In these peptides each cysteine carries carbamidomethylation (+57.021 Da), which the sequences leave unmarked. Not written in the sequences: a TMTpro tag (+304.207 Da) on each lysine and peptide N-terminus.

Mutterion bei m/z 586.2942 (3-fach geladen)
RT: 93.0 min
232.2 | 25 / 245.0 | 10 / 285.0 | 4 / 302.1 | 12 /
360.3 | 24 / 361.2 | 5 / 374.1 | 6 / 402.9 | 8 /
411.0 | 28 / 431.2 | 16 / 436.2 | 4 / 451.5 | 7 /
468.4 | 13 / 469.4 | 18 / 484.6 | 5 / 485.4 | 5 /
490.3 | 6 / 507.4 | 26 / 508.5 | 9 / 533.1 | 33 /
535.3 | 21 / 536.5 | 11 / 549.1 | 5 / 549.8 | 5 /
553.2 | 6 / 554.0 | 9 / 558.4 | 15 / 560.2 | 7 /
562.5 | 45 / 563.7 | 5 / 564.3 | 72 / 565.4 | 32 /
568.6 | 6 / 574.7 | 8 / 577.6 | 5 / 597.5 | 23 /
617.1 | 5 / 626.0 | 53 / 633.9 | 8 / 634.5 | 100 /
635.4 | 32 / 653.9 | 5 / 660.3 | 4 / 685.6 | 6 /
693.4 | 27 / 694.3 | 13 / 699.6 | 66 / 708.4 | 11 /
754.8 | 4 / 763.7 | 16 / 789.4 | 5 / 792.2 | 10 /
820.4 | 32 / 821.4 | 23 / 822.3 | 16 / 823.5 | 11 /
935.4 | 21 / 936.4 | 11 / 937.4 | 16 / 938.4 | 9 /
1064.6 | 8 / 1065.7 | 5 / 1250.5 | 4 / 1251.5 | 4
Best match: MVVWDEEGFQGR (confidence 99%)
Modified residues: only the fixed ones
Elemental formula: C72[13C]7H118N18[15N]2O23S
Theoretical neutral mass: 1755.8575 Da
Cleavages seen: 11 of 11
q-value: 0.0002
Taxon: Mus musculus
Order not shown by the fragments: none
Peak identities: 232.2 [y(2)], 360.3 [y(3)], 361.2 [y(3)+i], 402.9 [y(7)-H2O(2+)], 436.2 [b(1)], 468.4 [b(5)(2+)], 469.4 [y(8)(2+)], 490.3 [y(4)-NH3], 507.4 [y(4) or a(2)], 533.1 [b(6)(2+)], 535.3 [b(2)], 562.5 [y(9)(2+)], 564.3 [y(5)], 565.4 [y(5)+i], 597.5 [b(7)(2+)], 626.0 [b(8)(2+)], 634.5 [b(3)], 635.4 [b(3)+i], 693.4 [y(6)], 694.3 [y(6)+i], 699.6 [b(9)(2+)], 763.7 [b(10)(2+)], 792.2 [b(11)(2+)], 820.4 [b(4)], 935.4 [b(5)], 936.4 [b(5)+i], 937.4 [y(8)], 938.4 [y(8)+i], 1064.6 [b(6)], 1065.7 [b(6)+i], 1250.5 [b(8)]

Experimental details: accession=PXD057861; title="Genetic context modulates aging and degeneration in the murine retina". Sample from Mus musculus. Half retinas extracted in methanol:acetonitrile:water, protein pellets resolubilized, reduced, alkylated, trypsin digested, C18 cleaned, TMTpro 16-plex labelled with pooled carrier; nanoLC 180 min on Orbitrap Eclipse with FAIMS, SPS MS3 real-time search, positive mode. The digesting enzyme was trypsin. Tandem mass spectra were obtained on Orbitrap Eclipse by means of CID fragmentation. Low-resolution MS/MS; allow 0.5 m/z on fragment masses.